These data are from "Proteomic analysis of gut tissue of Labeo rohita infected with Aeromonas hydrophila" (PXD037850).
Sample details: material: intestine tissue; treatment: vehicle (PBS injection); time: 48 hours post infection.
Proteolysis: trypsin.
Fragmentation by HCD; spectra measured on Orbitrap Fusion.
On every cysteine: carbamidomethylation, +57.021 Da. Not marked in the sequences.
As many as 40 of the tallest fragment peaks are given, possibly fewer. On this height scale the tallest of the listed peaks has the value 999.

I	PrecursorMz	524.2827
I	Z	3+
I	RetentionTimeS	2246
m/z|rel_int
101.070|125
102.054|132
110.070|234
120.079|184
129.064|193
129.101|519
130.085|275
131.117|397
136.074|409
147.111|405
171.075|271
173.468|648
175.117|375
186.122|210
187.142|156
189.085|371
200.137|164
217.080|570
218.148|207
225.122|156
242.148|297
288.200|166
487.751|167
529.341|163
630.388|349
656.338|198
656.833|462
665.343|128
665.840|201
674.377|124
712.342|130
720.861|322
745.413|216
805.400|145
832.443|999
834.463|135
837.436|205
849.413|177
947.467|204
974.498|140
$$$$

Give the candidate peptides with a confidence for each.
LQQVQHYTNQLAK
Posterior probability: 99%

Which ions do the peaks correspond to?
101.070 [imm. Q] | 110.070 [imm. H] | 129.101 [y1-H2O] | 130.085 [y1-NH3] | 136.074 [imm. Y] | 147.111 [y1] | 200.137 [y2-H2O] | 218.148 [y2] | 225.122 [b2-NH3] | 242.148 [b2] | 487.751 [y8²⁺] | 656.338 [y11-H2O²⁺] | 656.833 [y11-NH3²⁺] | 665.343 [y11²⁺] | 665.840 [y11²⁺+i] | 674.377 [y6] | 720.861 [y12-NH3²⁺] | 837.436 [y7] | 974.498 [y8]

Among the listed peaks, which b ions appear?
b2.